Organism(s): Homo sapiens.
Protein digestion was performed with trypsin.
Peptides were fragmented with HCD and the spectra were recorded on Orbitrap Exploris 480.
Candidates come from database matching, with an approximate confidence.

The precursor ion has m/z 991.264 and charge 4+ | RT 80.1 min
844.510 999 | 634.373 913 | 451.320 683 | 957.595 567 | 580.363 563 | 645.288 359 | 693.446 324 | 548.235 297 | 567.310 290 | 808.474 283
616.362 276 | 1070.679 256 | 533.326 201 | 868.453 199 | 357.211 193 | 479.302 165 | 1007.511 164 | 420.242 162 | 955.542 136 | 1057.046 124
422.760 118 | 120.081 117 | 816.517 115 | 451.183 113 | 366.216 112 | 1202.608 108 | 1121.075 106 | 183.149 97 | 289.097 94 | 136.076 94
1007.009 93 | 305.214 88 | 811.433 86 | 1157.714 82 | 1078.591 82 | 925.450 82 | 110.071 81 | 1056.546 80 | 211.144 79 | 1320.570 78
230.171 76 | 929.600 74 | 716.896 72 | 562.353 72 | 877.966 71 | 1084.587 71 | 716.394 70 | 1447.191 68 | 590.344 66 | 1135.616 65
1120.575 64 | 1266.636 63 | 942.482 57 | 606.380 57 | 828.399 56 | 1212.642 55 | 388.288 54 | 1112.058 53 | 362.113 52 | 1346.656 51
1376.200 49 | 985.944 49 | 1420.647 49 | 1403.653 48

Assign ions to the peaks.
y1 +K[+304.2071] = 451.32, y2 +E = 580.36, y3 +L = 693.45, y4 +D = 808.47, y5 +F = 955.54, y6 +E = 1084.59, y7 +Q = 1212.64, y12^2 = 877.97, y13^2 +E = 942.48, y14^2 +E = 1007.01, y15^2 +V = 1056.55, y16^2 +Q = 1120.58, b1 +[+304.2071]-D = 420.24, b2 +L = 533.33, b3 +T = 634.37, b5 +PL = 844.51, b6 +I = 957.60, b7 +L = 1070.68, b8 +S = 1157.71, y2-H2O = 562.35, y16-NH3^2 = 1112.06, b3-H2O = 616.36, b18-NH3^2 = 1202.61, b19-H2O^2 = 1266.64, a3 = 606.38, a5 = 816.52, a6 = 929.60, int(PL-CO) = 183.15, int(PL) = 211.14, int(C[+57.0215]Q) = 289.10, int(SNC[+57.0215]) = 362.11, immonium F = 120.08, immonium Y = 136.08, tag ion = 305.21, y14^2 13C = 1007.51, y15^2 13C = 1057.05, y16^2 13C = 1121.08

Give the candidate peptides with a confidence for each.
[+304.2071]-DLTPLILSNC[+57.0215]QYQVEEGRETVQEFDLEK[+304.2071]
Match confidence: 0.99

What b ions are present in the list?
b1, b2, b3, b5, b6, b7 and b8.

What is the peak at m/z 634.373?
m/z 634.373 represents b3, namely the first 3 residues (DLT), charge 1+.

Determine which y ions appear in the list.
y1, y2, y3, y4, y5, y6, y7, y12, y13, y14, y15 and y16.